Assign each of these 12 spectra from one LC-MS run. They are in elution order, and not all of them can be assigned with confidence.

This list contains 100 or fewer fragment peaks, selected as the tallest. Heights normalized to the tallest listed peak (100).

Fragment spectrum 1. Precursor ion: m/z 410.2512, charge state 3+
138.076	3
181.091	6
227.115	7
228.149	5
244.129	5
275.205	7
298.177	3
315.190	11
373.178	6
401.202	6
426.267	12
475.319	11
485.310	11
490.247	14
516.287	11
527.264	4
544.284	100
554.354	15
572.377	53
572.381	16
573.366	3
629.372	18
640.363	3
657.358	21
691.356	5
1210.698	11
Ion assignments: y2 at 275.205; y4 at 475.319; y5 at 572.377; b5 at 544.284; b6 at 657.358; y5-18 at 554.354; b2-17 at 227.115; b5-17 at 527.264; a5 at 516.287; internal-PTVK at 426.267
Likeliest peptide: SRVSNLPTVKK (fairly confident)
Residues the ladder does not order: S1-N5, T8-V9

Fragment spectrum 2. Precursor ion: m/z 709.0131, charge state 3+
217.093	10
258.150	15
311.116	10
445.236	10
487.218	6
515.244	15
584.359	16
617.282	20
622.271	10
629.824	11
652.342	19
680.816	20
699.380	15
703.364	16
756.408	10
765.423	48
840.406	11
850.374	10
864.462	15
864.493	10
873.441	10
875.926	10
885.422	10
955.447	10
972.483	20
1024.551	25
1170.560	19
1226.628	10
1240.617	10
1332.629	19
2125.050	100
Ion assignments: y5 at 652.342; y6 at 765.423; y7 at 864.493; y10 at 1240.617; b5 at 584.359; b6 at 699.380; b7 at 756.408; b9 at 972.483; b12^2 at 680.816; b15^2 at 875.926; y2-18 at 258.150; b9-17 at 955.447; b11-18^2 at 622.271; p at 2125.050
Likeliest peptide: KLRGEDGESEC(cam)VINYVEK (fairly confident)
Residues the ladder does not order: K1-E5, E10-C11, N14-Y15, V16-K18

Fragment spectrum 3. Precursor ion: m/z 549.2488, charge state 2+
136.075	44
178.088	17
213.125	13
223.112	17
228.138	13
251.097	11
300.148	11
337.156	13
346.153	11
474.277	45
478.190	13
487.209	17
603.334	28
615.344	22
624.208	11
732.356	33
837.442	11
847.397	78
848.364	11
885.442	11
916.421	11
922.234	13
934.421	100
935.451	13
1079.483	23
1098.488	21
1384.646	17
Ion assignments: y3 at 474.277; y4 at 603.334; y5 at 732.356; y6 at 847.397; y7 at 934.421; b2 at 251.097; b5 at 624.208; y7-18 at 916.421; a2 at 223.112; imm Y at 136.075
Likeliest peptide: YSDEEIWR (fairly confident)
Residues the ladder does not order: I6-R8

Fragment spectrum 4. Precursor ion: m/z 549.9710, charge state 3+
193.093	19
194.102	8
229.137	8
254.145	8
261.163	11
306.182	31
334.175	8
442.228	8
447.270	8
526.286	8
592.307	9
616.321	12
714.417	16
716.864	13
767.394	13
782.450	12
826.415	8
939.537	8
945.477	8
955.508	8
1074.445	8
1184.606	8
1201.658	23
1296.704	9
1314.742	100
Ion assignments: y3^2 at 194.102; y11 at 1201.658; y12 at 1314.742; b3 at 334.175; a3 at 306.182
Likeliest peptide: SFVLTSVVAFPIDPR (doubtful) or HYLNLVTRQRYGK (doubtful)

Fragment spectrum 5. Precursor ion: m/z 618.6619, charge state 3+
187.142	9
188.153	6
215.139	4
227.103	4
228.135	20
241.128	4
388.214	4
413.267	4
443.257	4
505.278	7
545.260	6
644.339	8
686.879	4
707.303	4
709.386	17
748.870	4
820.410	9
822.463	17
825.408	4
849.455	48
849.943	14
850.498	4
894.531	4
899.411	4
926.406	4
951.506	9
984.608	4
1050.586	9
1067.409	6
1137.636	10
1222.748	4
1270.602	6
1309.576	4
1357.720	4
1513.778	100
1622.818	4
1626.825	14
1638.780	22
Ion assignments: y11^2 at 644.339; y13 at 1513.778; y14 at 1626.825; y15^2 at 849.455; b3 at 228.135; y13-17^2 at 748.870; internal-TI at 215.139; internal-PE at 227.103
Likeliest peptide: GVALPETIEEAENLGRR (fairly confident)
Residues the ladder does not order: G1-V2, P5-E6, T7-R17

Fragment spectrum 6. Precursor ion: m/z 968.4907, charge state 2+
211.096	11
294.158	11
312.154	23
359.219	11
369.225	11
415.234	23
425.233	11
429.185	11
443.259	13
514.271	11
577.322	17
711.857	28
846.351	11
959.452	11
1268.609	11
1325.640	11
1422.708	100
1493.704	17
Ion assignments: y12 at 1268.609; y13 at 1325.640; y14 at 1422.708; y14^2 at 711.857; y15 at 1493.704; b4 at 443.259; b3-18 at 312.154; b4-18 at 425.233
Likeliest peptide: EVTLAPGASDSVTMPVAYK (tentative)

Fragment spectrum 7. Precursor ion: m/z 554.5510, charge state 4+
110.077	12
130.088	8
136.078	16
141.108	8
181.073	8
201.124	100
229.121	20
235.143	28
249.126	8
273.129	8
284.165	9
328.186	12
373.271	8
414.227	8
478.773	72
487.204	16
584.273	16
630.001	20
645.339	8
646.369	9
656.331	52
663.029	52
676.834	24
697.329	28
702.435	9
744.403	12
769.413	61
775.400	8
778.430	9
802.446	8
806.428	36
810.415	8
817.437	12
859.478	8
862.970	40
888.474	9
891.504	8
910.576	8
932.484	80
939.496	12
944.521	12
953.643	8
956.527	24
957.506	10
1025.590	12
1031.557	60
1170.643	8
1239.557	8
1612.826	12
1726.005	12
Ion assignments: y6 at 802.446; y7 at 859.478; y8 at 956.527; y8^2 at 478.773; y14^2 at 806.428; y15^2 at 862.970; y16^3 at 630.001; y17^3 at 663.029; b2 at 229.121; b3 at 328.186; y1-17 at 130.088; y8-17 at 939.496; y13-17^2 at 769.413; a2 at 201.124; internal-PGEHYI at 697.329; imm Y at 136.078
Likeliest peptide: DIVYIGLRDVDPGEHYIIK (fairly confident)
Residues the ladder does not order: D1-I2, G6-D11, E14-K19

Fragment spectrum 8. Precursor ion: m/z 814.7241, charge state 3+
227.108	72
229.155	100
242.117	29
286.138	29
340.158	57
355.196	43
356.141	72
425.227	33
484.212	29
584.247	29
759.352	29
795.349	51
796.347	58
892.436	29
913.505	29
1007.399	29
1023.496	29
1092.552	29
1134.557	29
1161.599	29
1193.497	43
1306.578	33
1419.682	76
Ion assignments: y2 at 229.155; y10 at 1023.496; b5 at 584.247; b11 at 1193.497; b12 at 1306.578; b13 at 1419.682; internal-SPT at 286.138; internal-LPGS at 355.196
Likeliest peptide: MLSHDPDPNGELLPGSPTPEEPI (tentative)

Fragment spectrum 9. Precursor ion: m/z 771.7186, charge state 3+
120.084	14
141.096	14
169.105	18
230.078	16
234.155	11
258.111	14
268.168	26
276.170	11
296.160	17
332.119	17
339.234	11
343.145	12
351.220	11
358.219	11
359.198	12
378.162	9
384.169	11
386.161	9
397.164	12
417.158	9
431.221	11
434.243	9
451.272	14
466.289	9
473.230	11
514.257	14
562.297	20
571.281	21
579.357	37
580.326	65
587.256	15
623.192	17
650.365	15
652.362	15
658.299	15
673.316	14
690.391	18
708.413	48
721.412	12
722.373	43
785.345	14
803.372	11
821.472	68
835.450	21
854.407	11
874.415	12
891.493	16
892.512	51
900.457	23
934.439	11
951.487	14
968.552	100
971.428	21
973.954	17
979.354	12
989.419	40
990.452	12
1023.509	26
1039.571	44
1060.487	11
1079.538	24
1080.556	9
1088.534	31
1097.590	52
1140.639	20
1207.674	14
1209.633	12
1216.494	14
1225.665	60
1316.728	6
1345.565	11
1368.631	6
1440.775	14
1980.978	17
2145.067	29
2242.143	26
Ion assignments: y4 at 579.357; y5 at 708.413; y6 at 821.472; y7 at 968.552; y8 at 1097.590; y9 at 1225.665; y15^2 at 900.457; y16^2 at 973.954; y17^2 at 1023.509; y18 at 2145.067; y19 at 2242.143; b3 at 268.168; b6 at 571.281; b10 at 989.419; y5-18 at 690.391; y8-17 at 1080.556; b10-18 at 971.428; internal-EIYR at 562.297
Likeliest peptide: APVVM(ox)GSSEDVQEFLEIYRK (confident)
Residues the ladder does not order: S7-D10, I17-K20

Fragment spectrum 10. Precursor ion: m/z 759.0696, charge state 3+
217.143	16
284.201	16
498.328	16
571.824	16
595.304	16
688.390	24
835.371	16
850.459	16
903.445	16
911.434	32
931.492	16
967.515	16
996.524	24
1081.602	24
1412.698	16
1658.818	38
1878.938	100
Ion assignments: y10^2 at 571.824; y17 at 1878.938; y18^2 at 996.524; b3 at 284.201; b16-17^2 at 850.459
Likeliest peptide: IGLLGYNATTENVDRVAEALR (tentative)

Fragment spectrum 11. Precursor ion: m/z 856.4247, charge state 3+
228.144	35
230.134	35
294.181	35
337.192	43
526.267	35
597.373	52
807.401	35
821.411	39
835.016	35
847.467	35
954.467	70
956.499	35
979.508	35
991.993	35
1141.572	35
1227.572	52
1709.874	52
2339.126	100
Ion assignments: y7 at 807.401; y8 at 954.467; y21^2 at 1141.572; y22 at 2339.126; y23^2 at 1227.572
Likeliest peptide: LDGTVVAAFHPSFGVDFPNSQFSK (tentative)

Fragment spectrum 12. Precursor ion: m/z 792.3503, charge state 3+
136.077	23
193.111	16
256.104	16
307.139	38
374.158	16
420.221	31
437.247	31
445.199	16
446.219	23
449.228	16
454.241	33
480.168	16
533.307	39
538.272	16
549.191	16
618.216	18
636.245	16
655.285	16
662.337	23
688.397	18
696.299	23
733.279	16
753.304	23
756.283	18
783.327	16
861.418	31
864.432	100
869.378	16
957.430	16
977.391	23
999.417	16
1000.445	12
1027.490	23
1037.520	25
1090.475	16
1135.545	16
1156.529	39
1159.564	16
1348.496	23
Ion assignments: y2 at 307.139; y3 at 420.221; y4 at 533.307; y5 at 662.337; y7 at 864.432; y8 at 1027.490; y9 at 1156.529; y14^2 at 861.418; b5 at 480.168; b10 at 977.391; b11 at 1090.475; b6-18 at 549.191; b8-18 at 733.279; imm Y at 136.077
Likeliest peptide: GYGDSSSPPEIEEYAMELLC(cam)K (confident)
Residues the ladder does not order: G1-S5, P8-E10, A15-M16, C20-K21

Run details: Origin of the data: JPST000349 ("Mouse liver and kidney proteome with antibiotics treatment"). Species: Mus musculus. Enzyme: trypsin. Instrument of acquisition: TripleTOF 5600.